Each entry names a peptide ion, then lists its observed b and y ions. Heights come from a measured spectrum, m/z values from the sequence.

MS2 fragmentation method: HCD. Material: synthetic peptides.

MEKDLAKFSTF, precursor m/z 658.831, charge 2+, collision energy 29
166.086	480	y1
267.134	999	y2
354.166	140	y3
389.185	320	b3
408.718	130	b7(2+)
482.252	140	b8(2+)
501.234	70	y4
504.212	260	b4
576.292	90	b10(2+)
617.296	130	b5
629.329	460	y5
688.333	400	b6
700.366	340	y6
813.451	270	y7
816.428	470	b7
928.477	440	y8
963.497	490	b8
1050.529	350	b9

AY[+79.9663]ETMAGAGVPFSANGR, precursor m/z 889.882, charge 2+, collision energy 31
175.119	120	y1
315.074	240	b2
346.183	30	y3
417.220	40	y4
444.117	140	b3
545.164	150	b4
748.374	999	y7
904.464	400	y9
975.501	120	y10
1032.522	619	y11
1103.559	539	y12
1234.600	130	y13
1335.647	130	y14

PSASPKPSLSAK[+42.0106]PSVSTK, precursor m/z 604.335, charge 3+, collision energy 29
147.113	50	y1
185.092	180	b2
248.160	40	y2
256.129	60	b3
309.676	140	y6(2+)
335.193	100	y3
343.161	100	b4
376.701	20	b8(2+)
394.729	80	y7(2+)
433.243	50	b9(2+)
434.261	40	y4
440.214	30	b5
473.764	40	y9(2+)
476.759	60	b10(2+)
512.277	30	b11(2+)
521.293	70	y5
568.309	70	b6
597.330	90	b12(2+)
618.346	999	y6
622.348	80	y12(2+)
686.396	40	y13(2+)
734.922	130	y14(2+)
752.394	30	b8
778.438	80	y15(2+)
788.451	150	y7
813.957	150	y16(2+)
857.473	330	y17(2+)
859.488	130	y8
865.478	70	b9
946.520	170	y9
952.510	50	b10
1023.547	80	b11
1059.604	30	y10
1146.636	30	y11
1193.652	40	b12
1243.689	140	y12